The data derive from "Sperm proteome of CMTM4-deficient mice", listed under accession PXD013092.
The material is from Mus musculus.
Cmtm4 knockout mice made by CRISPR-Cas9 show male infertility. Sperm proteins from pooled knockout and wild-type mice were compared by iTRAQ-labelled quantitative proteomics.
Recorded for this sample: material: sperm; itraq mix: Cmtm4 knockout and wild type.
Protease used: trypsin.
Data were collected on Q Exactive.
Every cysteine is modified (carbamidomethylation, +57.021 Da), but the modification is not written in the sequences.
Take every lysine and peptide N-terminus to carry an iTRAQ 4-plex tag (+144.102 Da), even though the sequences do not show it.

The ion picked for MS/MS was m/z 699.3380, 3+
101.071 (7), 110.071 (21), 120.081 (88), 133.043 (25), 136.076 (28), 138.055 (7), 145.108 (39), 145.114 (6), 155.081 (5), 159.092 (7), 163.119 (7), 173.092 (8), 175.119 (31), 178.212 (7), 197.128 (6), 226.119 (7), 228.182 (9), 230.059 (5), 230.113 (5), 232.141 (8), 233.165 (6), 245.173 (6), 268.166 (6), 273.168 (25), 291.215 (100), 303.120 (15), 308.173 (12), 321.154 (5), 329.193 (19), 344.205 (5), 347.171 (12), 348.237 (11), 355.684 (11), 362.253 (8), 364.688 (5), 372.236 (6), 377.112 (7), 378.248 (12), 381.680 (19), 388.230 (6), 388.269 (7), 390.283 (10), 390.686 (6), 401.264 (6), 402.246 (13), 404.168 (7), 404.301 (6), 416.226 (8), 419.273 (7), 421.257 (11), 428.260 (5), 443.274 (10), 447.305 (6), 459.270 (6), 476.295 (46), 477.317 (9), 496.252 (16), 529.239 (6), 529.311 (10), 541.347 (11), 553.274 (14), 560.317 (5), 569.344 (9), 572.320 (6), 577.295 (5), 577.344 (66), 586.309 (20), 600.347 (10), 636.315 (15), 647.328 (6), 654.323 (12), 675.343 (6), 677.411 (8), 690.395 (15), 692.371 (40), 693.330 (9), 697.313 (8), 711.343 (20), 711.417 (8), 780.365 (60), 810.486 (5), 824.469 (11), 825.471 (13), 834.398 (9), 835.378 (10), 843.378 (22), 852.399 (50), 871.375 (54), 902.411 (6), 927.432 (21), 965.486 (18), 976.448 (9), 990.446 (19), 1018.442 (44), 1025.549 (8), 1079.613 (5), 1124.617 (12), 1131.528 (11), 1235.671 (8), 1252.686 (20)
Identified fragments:
| m/z | ion |
|---|---|
| 291.215 | y1 |
| 419.273 | y2 |
| 476.295 | y3 |
| 577.344 | y4 |
| 692.371 | y5 |
| 852.399 | y6 |
| 965.486 | y7 |
| 232.141 | b1 |
| 496.252 | b3 |
| 553.274 | b4 |
| 654.323 | b5 |
| 711.343 | b6 |
| 871.375 | b7 |
| 1018.442 | b8 |
| 1131.528 | b9 |
| 401.264 | y2-H2O |
| 402.246 | y2-NH3 |
| 459.270 | y3-NH3 |
| 560.317 | y4-NH3 |
| 675.343 | y5-NH3 |
| 834.398 | y6-H2O |
| 835.378 | y6-NH3 |
| 636.315 | b5-H2O |
| 843.378 | a7 |
| 990.446 | a8 |
| 377.112 | int CN[+0.9840]T |
| 101.071 | imm. Q |
| 120.081 | imm. F |
| 133.043 | imm. C(cam) |
| 136.076 | imm. Y |
| 145.108 | tag ion |
Proposed sequence: STYGTGCFLLCN[+0.9840]TGQK
Chance of being right: 99%
Alternative assignments: nothing close
Error: -1.7 ppm | Bond coverage: 14 of 15 | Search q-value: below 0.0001 | Precursor neutral mass: 2094.992 Da | Order not shown by the fragments: T2-Y3